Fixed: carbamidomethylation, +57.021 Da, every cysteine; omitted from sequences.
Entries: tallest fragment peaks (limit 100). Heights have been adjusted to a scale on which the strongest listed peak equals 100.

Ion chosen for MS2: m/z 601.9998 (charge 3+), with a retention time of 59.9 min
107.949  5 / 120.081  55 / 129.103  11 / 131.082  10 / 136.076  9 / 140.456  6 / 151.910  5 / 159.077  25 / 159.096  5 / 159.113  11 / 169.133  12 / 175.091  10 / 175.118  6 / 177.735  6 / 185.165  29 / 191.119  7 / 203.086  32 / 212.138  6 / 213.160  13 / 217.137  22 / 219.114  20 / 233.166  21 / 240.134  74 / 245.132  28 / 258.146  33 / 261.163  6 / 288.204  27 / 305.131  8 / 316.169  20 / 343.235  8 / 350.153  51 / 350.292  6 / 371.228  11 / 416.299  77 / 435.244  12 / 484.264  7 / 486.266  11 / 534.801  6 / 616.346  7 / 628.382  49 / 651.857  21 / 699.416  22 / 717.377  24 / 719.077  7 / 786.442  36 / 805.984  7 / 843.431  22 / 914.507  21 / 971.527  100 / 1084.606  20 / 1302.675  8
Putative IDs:
1) ASVIMAFIGQSAPDIRK | 0.99
Mods: none
Chemical formula: C80H134N22O23S
Matched intensity: 81%
Bond coverage: 12 of 16
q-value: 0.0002
Protein match: LOC72520 protein (LOC72520, Q811J2)
Protein's organism: Mus musculus
Neutral mass: 1802.978 Da
Stretches of unproven order: A1-S2, P13-D14, I15-K17
Annotated peaks:
- immonium F, 120.081
- y1-H2O, 129.103
- a2, 131.082
- b2, 159.077
- int(MA-CO), 175.091
- int(VI-CO), 185.165
- int(AF-CO), 191.119
- int(MA), 203.086
- int(VI), 213.160
- int(IM-CO), 217.137
- int(AF), 219.114
- b3-H2O, 240.134
- int(IM), 245.132
- b3, 258.146
- int(IMA), 316.169
- a4, 343.235
- int(MAF), 350.153
- b4, 371.228
- y3, 416.299
- b5-H2O, 484.264
- y9^2+, 486.266
- y11^2+, 616.346
- y5, 628.382
- y12^2+, 651.857
- y6, 699.416
- y13^2+, 717.377
- y7, 786.442
- y8, 914.507
- y9, 971.527
- y10, 1084.606

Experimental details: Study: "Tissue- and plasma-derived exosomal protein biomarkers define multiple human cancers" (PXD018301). Species in the dataset: Homo sapiens and Mus musculus. Sample details: strain: AsPC-1 (pancreatic cancer cell line); material: exosomes from cell culture supernatant; extract: sequential ultracentrifugation, tryptic digest. The protease used was trypsin. Fragmentation = HCD.